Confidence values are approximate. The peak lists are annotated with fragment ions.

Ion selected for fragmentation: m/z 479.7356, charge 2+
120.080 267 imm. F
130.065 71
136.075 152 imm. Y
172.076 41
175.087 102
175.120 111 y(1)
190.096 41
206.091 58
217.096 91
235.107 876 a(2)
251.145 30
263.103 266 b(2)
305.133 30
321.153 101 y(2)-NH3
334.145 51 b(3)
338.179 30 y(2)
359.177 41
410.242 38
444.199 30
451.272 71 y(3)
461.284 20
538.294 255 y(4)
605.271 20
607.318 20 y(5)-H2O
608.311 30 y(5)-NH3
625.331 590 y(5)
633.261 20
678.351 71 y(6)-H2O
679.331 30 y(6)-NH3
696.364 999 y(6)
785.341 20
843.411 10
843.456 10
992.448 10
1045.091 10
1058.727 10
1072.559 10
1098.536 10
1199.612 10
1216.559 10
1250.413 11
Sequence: DFASSIYR, very strong, 99%
Monoisotopic mass: 957.4556 Da
Precursor mass error: +1.1 ppm
Explained intensity: 84%
Bonds covered: 6 of 7
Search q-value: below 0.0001
Observed mass: 957.457 Da
Order taken from the database: D1-F2

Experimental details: The sample: organism: Hordeum vulgare; strain: Golden Promise; material: embryo; extract: phosphopeptide enrichment (HAMMOC, titania). Peptides were generated by digestion with trypsin. Analysis was carried out on TripleTOF 5600.